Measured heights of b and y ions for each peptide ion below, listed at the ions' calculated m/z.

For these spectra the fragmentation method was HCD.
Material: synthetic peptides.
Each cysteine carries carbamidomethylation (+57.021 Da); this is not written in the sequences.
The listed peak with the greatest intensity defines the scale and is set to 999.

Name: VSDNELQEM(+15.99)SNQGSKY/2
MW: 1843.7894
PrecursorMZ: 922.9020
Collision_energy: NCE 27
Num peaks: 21
182.081 60 y1
187.108 110 b2
302.135 110 b3
310.176 290 y2
397.208 180 y3
416.178 220 b4
454.230 679 y4
545.220 480 b5
582.288 220 y5
650.796 120 y11^2+
658.304 290 b6
696.331 280 y6
783.363 400 y7
786.363 250 b7
915.405 140 b8
930.399 659 y8
1059.441 999 y9
1062.441 140 b9
1187.500 889 y10
1300.584 699 y11
1429.626 160 y12

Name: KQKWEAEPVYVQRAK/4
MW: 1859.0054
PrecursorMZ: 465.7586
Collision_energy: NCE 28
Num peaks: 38
147.113 110 y1
218.150 30 y2
251.658 50 y4^2+
257.161 40 b2
286.171 30 b4^2+
301.193 190 y5^2+
320.859 200 y8^3+
333.175 40 b8^3+
350.692 50 b5^2+
374.251 100 y3
382.724 330 y6^2+
385.256 40 b3
386.211 70 b6^2+
432.259 70 y7^2+
450.732 390 b7^2+
480.785 999 y8^2+
492.593 20 y12^3+
499.259 470 b8^2+
502.310 819 y4
535.291 150 y13^3+
545.306 70 y9^2+
548.295 30 b13^3+
548.793 490 b9^2+
571.335 20 b4
571.974 120 b14^3+
577.977 80 y14^3+
580.825 180 y10^2+
601.378 529 y5
630.325 140 b10^2+
645.346 70 y11^2+
700.378 20 b5
738.386 40 y12^2+
764.441 360 y6
771.415 20 b6
863.510 30 y7
900.457 70 b7
960.562 30 y8
1096.579 20 b9

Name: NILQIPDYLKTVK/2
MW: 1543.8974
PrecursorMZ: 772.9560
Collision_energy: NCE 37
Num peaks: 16
147.113 80 y1
228.134 999 b2
246.181 40 y2
341.218 519 b3
347.229 130 y3
469.277 170 b4
475.324 240 y4
482.279 80 y8^2+
582.361 40 b5
588.408 100 y5
751.471 200 y6
866.498 50 y7
963.551 959 y8
1076.635 220 y9
1204.694 60 y10
1317.778 100 y11

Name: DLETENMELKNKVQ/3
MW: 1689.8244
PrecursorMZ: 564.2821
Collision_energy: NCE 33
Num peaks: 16
147.076 999 y1
229.118 639 b2
246.145 240 y2
358.161 80 b3
365.235 40 y6^2+
374.240 80 y3
488.283 120 y4
495.276 80 y8^2+
552.298 160 y9^2+
616.378 120 y5
616.819 120 y10^2+
667.343 280 y11^2+
723.351 120 b12^2+
729.462 80 y6
731.864 240 y12^2+
858.504 80 y7

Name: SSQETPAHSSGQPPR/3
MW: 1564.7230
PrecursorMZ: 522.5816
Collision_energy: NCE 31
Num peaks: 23
175.071 250 b2
175.119 40 y1
185.116 30 y3^2+
272.172 30 y2
303.130 30 b3
369.224 390 y3
432.173 30 b4
433.217 390 y8^2+
468.736 110 y9^2+
497.283 30 y4
517.262 999 y10^2+
533.220 20 b5
554.305 120 y5
567.786 579 y11^2+
632.307 370 y12^2+
641.337 260 y6
696.337 170 y13^2+
728.369 609 y7
739.853 40 y14^2+
865.427 160 y8
936.465 70 y9
1033.517 160 y10
1134.565 20 y11

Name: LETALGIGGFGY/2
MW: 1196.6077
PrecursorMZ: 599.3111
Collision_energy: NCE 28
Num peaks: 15
182.081 999 y1
239.103 979 y2
243.134 200 b2
344.182 120 b3
386.171 380 y3
415.219 320 b4
500.214 679 y5
528.303 180 b5
585.324 330 b6
613.298 90 y6
670.320 380 y7
698.408 200 b7
783.404 170 y8
812.451 90 b9
1016.541 120 b11

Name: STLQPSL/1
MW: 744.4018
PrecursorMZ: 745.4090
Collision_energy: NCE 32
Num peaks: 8
132.102 20 y1
189.087 190 b2
219.134 260 y2
302.171 110 b3
316.187 999 y3
430.230 100 b4
444.245 40 y4
527.282 10 b5

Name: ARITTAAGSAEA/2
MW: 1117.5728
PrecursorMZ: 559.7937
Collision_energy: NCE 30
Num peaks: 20
219.098 213 y2
228.146 27 b2
290.135 93 y3
307.685 40 b6^2+
341.230 27 b3
343.203 173 b7^2+
371.714 160 b8^2+
377.167 27 y4
415.230 253 b9^2+
434.188 27 y5
450.749 53 b10^2+
505.225 27 y6
515.270 27 b11^2+
543.325 67 b5
614.362 333 b6
685.399 453 b7
742.421 426 b8
829.453 626 b9
900.490 999 b10
1029.532 67 b11

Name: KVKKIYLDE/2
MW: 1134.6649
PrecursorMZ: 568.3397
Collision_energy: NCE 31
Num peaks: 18
148.060 277 y1
228.171 166 b2
263.087 610 y2
356.266 139 b3
376.171 139 y3
380.758 55 b6^2+
437.300 388 b7^2+
484.361 111 b4
494.813 999 b8^2+
539.235 139 y4
597.445 250 b5
652.319 83 y5
760.508 194 b6
780.414 194 y6
873.592 333 b7
908.509 694 y7
988.619 111 b8
1007.577 333 y8

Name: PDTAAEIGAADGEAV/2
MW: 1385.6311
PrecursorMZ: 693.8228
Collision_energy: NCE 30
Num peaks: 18
118.086 330 y1
189.123 789 y2
213.087 150 b2
314.135 240 b3
385.172 180 b4
456.209 370 b5
490.214 90 y5
561.251 100 y6
585.251 999 b6
689.310 120 y8
698.336 480 b7
755.357 170 b8
802.394 110 y9
826.394 270 b9
897.431 140 b10
1012.458 150 b11
1069.480 80 b12
1198.522 190 b13

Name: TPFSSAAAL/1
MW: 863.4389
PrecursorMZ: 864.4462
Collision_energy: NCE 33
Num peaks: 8
199.108 702 b2
203.139 108 y2
346.176 999 b3
433.208 702 b4
520.240 324 b5
591.277 594 b6
662.314 688 b7
733.352 257 b8

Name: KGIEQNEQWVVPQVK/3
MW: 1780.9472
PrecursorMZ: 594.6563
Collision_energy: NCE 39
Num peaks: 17
147.113 110 y1
186.124 30 b2
236.150 20 y4^2+
246.181 150 y2
299.208 90 b3
374.240 50 y3
400.201 20 b7^2+
428.250 80 b4
471.293 999 y4
556.309 80 b5
570.361 220 y5
669.429 130 y6
670.352 90 b6
799.394 90 b7
855.509 60 y7
927.453 120 b8
1113.532 20 b9